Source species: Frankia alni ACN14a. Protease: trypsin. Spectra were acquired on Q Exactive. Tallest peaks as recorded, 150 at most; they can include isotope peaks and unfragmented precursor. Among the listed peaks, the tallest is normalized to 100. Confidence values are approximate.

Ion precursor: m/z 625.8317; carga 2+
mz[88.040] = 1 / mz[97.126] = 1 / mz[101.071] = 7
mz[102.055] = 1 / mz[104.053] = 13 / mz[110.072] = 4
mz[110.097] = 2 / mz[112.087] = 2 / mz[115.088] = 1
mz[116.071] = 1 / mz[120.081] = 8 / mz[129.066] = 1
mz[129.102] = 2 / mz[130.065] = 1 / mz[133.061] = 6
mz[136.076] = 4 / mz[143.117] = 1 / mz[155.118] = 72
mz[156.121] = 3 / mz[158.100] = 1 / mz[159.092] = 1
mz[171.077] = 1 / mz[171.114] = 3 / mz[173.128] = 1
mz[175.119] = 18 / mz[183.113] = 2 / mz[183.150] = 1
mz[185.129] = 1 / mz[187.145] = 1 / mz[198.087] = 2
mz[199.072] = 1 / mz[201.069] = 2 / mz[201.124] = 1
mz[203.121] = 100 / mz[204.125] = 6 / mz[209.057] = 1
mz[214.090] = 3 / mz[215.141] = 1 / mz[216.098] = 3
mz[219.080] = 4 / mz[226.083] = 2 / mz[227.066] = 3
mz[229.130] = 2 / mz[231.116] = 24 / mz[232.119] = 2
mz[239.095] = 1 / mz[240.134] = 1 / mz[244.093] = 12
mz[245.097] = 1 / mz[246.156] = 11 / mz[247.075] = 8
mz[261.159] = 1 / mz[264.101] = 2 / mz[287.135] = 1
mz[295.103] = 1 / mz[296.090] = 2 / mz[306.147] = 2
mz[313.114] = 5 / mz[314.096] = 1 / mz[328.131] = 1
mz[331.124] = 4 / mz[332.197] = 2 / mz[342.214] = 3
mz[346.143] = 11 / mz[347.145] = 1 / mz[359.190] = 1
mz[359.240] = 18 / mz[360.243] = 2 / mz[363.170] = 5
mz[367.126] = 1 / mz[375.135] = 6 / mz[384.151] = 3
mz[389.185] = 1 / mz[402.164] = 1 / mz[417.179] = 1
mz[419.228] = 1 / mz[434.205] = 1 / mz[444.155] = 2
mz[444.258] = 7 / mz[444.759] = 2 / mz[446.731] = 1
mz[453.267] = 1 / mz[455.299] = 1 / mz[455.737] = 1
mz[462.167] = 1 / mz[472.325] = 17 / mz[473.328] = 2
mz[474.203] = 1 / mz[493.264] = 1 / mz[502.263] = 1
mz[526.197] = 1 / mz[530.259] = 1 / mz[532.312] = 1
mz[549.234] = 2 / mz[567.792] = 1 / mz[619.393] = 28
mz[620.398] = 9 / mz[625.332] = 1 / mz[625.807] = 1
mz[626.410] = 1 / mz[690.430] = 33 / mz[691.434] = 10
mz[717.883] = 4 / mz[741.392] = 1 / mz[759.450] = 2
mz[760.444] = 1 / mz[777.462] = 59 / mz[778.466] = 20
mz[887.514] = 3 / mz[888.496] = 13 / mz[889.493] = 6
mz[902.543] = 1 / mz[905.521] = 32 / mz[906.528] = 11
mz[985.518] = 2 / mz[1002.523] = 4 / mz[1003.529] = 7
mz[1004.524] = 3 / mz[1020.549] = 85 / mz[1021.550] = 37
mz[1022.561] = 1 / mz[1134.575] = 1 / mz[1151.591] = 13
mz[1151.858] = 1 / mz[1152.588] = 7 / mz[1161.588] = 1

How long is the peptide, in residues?
Peptide length = 11 residues.

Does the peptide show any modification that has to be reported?
None to report.

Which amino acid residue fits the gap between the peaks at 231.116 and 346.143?
gap=115.027; residue=aspartate (D); residue mass=115.027

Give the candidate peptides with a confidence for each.
#1 VMDQSAFILAR (prob. 99%)

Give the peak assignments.
203.121	a2
1020.549	y9
777.462	y7
1021.550	y9 iso1
690.430	y6
905.521	y8
619.393	y5
231.116	b2
778.466	y7 iso1
175.119	y1
359.240	y3
472.325	y4
1151.591	y10
888.496	y8-17
104.053	M immonium
244.093	int. DQ
246.156	y2
906.528	y8 iso1
346.143	b3
691.434	y6 iso1
620.398	y5 iso1
247.075	int. MD
120.081	F immonium
444.258	y8-18(2+)
101.071	Q immonium
1003.529	y9-17
1152.588	y10 iso1
204.125	a2 iso1
375.135	int. MDQ
889.493	y8-17 iso1
313.114	int. DQS-18
219.080	int. MD-28
331.124	int. DQS
1004.524	y9-17 iso1
342.214	y3-17
887.514	y8-18
216.098	int. QS
306.147	int. SAF
229.130	y2-17
473.328	y4 iso1
198.087	int. QS-18
759.450	y7-18
444.759	y8-18(2+) iso1
232.119	b2 iso1
112.087	R-17 immonium
360.243	y3 iso1
332.197	int. AFI
419.228	int. SAFI
1022.561	y9 iso2
185.129	int. LA
402.164	int. DQSA
261.159	int. FI
502.263	y9-17(2+)
245.097	int. DQ iso1
474.203	b4
455.299	y4-17
347.145	b3 iso1
462.167	int. MDQS
88.040	D immonium
287.135	int. QSA
453.267	y8(2+)
434.205	int. QSAF
328.131	b3-18

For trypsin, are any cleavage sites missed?
No, none.

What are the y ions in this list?
y1, y2, y3, y4, y5, y6, y7, y8, y9 and y10.

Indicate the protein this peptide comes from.
Uridylate kinase (pyrH, Q0RBL9), residues 196 to 206.